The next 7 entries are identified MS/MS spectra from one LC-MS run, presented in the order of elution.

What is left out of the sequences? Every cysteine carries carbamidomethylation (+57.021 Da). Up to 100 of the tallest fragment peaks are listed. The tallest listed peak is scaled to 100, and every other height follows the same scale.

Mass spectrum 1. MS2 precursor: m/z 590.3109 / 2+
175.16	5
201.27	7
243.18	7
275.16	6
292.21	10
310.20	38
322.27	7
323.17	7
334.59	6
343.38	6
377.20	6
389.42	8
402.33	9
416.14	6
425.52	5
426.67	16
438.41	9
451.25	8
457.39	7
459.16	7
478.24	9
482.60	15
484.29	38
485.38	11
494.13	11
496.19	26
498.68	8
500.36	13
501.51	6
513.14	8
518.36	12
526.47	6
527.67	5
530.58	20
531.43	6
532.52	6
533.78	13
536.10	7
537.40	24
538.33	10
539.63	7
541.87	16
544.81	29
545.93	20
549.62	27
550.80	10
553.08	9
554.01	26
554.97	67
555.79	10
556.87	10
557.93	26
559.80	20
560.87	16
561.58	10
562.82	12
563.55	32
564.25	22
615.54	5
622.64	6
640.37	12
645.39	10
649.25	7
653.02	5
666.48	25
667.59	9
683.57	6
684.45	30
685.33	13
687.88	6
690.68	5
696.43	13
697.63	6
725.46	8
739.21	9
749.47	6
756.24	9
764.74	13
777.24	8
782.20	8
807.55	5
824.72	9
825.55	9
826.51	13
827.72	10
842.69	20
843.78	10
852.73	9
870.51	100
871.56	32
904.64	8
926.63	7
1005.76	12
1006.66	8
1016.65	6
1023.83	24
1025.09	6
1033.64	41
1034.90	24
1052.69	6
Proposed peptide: RPTEVTWYK
Reliability: 99%
Could also be: -
Protein match: Ig mu chain C region (P01875)
Fragment annotation:
- y2-H2O or b5 2+, 292.21
- y2, 310.20
- b4, 484.29
- b4 M+1, 485.38
- y3, 496.19
- b6-H2O, 666.48
- b6-H2O M+1, 667.59
- b6, 684.45
- b6 M+1, 685.33
- y5, 696.43
- y5 M+1, 697.63
- y6-H2O, 807.55
- b7, 870.51
- b7 M+1, 871.56
- y7, 926.63
- b8, 1033.64

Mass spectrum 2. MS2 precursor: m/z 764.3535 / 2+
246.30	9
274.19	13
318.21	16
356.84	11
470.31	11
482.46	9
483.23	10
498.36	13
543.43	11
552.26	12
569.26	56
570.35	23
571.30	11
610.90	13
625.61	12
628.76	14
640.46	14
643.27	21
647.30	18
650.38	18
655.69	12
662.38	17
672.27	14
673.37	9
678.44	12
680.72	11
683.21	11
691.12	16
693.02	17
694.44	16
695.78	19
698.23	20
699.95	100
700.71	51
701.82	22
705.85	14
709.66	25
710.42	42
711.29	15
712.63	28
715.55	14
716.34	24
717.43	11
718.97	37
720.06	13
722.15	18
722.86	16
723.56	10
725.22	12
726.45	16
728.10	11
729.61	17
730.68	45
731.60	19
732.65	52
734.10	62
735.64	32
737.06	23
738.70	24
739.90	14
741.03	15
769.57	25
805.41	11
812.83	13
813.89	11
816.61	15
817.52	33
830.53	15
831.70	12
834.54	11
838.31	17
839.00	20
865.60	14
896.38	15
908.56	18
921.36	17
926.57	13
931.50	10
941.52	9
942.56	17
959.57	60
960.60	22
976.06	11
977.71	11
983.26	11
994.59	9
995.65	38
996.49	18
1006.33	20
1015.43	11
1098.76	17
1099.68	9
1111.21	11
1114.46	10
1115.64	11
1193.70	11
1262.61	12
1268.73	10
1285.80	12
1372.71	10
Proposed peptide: ELSWSRAESFCR
Reliability: 98%
Could also be: -
Fragment annotation:
- y2-NH3, 318.21
- y3, 482.46
- b4-H2O, 498.36
- y4-NH3, 552.26
- y4, 569.26
- y4 M+1, 570.35
- y5, 698.23
- y11 2+, 699.95
- y6, 769.57
- b7, 830.53
- b8-H2O, 941.52
- b8-NH3, 942.56
- b8, 959.57
- b8 M+1, 960.60
- b10, 1193.70
- y10, 1285.80

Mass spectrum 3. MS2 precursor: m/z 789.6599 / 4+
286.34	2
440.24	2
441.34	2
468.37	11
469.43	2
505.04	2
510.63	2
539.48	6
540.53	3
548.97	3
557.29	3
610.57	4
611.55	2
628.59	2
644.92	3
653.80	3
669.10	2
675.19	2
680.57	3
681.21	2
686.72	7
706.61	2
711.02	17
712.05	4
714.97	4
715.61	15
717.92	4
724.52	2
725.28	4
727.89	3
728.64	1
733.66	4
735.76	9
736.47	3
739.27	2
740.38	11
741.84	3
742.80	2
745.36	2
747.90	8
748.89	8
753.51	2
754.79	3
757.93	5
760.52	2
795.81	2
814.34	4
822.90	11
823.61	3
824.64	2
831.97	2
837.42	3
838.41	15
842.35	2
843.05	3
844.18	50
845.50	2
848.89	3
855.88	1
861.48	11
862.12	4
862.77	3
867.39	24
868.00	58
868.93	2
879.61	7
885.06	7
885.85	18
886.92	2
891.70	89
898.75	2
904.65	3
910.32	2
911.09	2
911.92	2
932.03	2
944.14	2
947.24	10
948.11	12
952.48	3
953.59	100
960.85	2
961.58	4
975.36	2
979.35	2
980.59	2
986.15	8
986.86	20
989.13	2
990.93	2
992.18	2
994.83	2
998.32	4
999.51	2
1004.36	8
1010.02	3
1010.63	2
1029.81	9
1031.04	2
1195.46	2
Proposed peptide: EAVWAAWTALHYINSHEASPSRPLALHK
Reliability: 90%
Could also be: -
Fragment annotation:
- y4, 468.37
- y4 M+1, 469.43
- b5, 557.29
- y15 2+, 822.90
- y23 3+, 867.39

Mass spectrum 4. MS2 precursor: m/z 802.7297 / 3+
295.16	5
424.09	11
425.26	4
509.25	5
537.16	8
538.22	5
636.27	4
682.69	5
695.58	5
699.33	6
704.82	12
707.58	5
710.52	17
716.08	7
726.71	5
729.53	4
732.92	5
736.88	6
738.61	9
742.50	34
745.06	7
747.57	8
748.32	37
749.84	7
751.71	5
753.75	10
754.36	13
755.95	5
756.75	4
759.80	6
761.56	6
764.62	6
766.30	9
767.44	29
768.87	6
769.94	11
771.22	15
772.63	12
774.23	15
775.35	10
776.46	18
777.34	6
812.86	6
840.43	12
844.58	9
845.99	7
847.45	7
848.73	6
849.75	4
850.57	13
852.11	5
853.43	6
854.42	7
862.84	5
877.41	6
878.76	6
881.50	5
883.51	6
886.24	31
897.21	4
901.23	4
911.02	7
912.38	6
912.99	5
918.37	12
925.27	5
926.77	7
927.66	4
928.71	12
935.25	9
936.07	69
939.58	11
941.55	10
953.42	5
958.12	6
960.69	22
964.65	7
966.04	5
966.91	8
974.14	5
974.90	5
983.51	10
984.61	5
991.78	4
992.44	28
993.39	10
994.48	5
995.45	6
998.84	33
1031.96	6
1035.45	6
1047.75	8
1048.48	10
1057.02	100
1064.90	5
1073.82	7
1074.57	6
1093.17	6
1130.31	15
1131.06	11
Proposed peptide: FM(+15.99)EIVAEQALQHFKQNNTIE
Reliability: 99%
Could also be: -
Protein match: Clusterin (CLU, A0A8V0Y0J2)
Fragment annotation:
- b2, 295.16
- b3, 424.09
- b3 M+1, 425.26
- b4, 537.16
- b5, 636.27
- y18 3+, 704.82
- y19 3+ or b19 3+, 753.75
- y14 2+, 850.57
- y15 2+, 886.24
- y16 2+, 935.25
- y17 2+, 992.44
- b9, 1035.45
- y18 2+, 1057.02

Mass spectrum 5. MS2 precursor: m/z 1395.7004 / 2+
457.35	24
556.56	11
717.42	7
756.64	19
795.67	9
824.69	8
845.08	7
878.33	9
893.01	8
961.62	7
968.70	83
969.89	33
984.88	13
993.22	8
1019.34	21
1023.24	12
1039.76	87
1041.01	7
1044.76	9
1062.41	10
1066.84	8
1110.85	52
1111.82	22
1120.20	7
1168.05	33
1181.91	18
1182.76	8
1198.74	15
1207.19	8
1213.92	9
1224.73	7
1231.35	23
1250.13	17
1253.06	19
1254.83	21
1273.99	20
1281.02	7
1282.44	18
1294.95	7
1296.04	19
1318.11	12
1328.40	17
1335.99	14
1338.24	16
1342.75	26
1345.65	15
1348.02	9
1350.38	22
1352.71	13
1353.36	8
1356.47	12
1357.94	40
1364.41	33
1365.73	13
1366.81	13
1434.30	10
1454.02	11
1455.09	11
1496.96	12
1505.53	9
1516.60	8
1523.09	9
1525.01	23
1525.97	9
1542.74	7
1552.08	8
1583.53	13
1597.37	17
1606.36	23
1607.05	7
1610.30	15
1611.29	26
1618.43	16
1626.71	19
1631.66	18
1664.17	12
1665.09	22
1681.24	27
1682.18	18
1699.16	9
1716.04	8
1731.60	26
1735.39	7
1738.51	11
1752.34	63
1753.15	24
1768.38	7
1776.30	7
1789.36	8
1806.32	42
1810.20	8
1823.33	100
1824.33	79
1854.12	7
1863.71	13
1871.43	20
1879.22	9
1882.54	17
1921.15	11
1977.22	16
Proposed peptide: AANISPELLDLEASNAAAAPDEAVPQGR
Reliability: 90%
Could also be: -
Protein match: Polymeric immunoglobulin receptor (PIGR, A0A8V1ACV0)
Fragment annotation:
- y4 or b5, 457.35
- y5, 556.56
- y7, 756.64
- y9, 968.70
- y9 M+1, 969.89
- y10, 1039.76
- y11, 1110.85
- y11 M+1, 1111.82
- y23 2+, 1168.05
- y12, 1181.91
- y12 M+1, 1182.76
- y13, 1253.06
- y14, 1366.81
- y15, 1454.02
- y15 M+1, 1455.09
- y16, 1525.01
- y16 M+1, 1525.97
- b17-NH3, 1664.17
- b17, 1681.24
- b17 M+1, 1682.18
- b18, 1752.34
- b18 M+1, 1753.15
- b19, 1823.33
- b19 M+1, 1824.33
- y20-H2O, 1977.22

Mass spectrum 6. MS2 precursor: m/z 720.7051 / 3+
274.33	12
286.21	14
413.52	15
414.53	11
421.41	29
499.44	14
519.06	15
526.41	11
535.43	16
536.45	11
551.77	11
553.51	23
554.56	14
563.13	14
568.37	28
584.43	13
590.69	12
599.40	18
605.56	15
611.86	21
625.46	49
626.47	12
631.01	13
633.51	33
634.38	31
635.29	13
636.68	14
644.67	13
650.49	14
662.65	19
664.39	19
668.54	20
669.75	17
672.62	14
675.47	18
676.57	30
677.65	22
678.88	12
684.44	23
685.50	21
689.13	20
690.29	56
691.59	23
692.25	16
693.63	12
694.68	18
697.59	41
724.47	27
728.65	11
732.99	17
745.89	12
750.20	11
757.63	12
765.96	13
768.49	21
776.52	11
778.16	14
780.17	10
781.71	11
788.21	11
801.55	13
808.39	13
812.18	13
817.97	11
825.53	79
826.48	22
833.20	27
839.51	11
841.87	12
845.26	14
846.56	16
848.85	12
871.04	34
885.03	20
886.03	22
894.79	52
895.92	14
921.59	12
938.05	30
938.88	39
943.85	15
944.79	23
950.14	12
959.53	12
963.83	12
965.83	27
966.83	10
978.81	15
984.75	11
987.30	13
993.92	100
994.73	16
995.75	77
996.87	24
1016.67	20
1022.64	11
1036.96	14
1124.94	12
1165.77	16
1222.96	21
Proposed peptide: VADPIEVGIAAEGLQEM(+15.99)FVR
Reliability: 99%
Could also be: -
Protein match: Vitellogenin-1 (VTG1, P87498)
Fragment annotation:
- y2, 274.33
- b3, 286.21
- y3, 421.41
- b11 2+, 519.06
- y4, 568.37
- b6, 625.46
- b6 M+1, 626.47
- b14 2+, 668.54
- y12 2+, 690.29
- y5, 697.59
- b7, 724.47
- y14 2+, 768.49
- y6, 825.53
- y6 M+1, 826.48
- y15 2+, 833.20
- b9, 894.79
- b9 M+1, 895.92
- y17 2+, 938.05
- b19 2+, 993.92
- y8 or y18 2+, 995.75
- b12, 1165.77

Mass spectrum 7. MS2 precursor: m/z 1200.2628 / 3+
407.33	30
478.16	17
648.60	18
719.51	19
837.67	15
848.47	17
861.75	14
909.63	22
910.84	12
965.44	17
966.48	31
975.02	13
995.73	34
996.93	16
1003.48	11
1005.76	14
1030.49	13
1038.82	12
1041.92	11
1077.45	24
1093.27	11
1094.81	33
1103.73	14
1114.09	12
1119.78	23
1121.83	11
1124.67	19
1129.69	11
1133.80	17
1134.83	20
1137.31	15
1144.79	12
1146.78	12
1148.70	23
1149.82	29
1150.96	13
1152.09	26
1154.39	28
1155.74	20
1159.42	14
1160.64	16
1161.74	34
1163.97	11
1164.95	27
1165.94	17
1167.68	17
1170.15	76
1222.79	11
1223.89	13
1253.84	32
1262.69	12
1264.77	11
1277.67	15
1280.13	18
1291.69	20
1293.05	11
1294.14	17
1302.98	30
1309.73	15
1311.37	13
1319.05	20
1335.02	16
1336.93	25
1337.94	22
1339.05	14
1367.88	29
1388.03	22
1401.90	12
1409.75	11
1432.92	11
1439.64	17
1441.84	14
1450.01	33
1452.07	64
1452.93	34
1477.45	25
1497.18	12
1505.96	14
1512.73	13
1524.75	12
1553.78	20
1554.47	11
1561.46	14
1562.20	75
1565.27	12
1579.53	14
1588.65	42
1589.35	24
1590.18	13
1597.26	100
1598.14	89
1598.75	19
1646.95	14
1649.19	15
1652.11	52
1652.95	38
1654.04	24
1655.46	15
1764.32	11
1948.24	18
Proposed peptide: ATYLDCIKAIANNEADAISLDGGQVFEAGLAPYK
Reliability: 99%
Could also be: -
Fragment annotation:
- y3, 407.33
- y6, 648.60
- y7, 719.51
- b7, 837.67
- y9, 995.73
- y10, 1094.81
- a10, 1121.83
- b10, 1149.82
- b10 M+1, 1150.96
- y11, 1222.79
- b25 2+, 1302.98
- b12, 1335.02
- y13, 1336.93
- y13 M+1, 1337.94
- y14, 1452.07
- y14 M+1, 1452.93
- b30 2+, 1561.46
- b31 2+, 1597.26
- y16, 1652.11
- y16 M+1, 1652.95
- b18, 1948.24

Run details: This one is from Gallus gallus. Freeze-dried vitelline membranes solubilised in SDS/β-mercaptoethanol, pooled, short SDS-PAGE concentration, in-gel trypsin digestion, C18 desalting; nanoLC (50 cm C18, 120 min gradient) on LTQ Orbitrap Velos Pro; XIC label-free quantification. Recorded for this sample: strain: Lohmann Tradition laying hens; material: egg vitelline membrane; time: 28 days storage; treatment: storage at 4 °C. Peptides were produced with trypsin as the protease. For these measurements the instrument was LTQ Orbitrap Velos. Fragment tolerance: 0.5 m/z.